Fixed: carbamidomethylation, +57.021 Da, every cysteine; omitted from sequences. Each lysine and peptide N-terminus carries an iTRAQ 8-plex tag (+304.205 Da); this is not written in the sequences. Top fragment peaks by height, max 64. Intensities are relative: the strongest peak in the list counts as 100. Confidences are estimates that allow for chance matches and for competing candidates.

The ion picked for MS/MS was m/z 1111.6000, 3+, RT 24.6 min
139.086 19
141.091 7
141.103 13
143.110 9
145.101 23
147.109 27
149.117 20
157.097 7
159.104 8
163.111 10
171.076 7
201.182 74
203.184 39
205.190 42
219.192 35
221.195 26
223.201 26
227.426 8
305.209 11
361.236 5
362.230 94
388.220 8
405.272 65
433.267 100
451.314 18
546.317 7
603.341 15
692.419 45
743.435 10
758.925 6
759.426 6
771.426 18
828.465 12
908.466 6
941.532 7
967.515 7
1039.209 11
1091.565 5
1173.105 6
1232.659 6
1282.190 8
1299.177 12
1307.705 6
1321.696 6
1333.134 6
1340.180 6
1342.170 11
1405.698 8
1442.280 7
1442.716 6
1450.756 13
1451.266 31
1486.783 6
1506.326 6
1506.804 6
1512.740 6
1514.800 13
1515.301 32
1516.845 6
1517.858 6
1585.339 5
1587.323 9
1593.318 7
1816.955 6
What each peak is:
305.21  intact tag
362.23  b1+
405.27  a2+
433.27  b2+
451.31  y1+
546.32  b3+
603.34  b4+
692.42  y4+
743.44  a6+
758.93  y13++
759.43  b11++
771.43  b6+
828.47  b7+
908.47  y16++
967.52  y25+++
1232.66  y10+
1442.28  y25-NH3++
1450.76  y25++
1451.27  y25++ 13C
1516.85  y13+
1517.86  b11+
1816.96  b14+
Proposed peptides:
- GAP[+15.9949]GPAGP[+15.9949]KGSP[+15.9949]GEAGRP[+15.9949]GEAGLP[+15.9949]GAK | possible

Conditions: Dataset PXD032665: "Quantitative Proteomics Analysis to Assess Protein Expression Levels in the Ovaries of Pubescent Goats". The sample originates from Capra hircus. Digestion enzyme: trypsin. Data were collected on Q Exactive HF.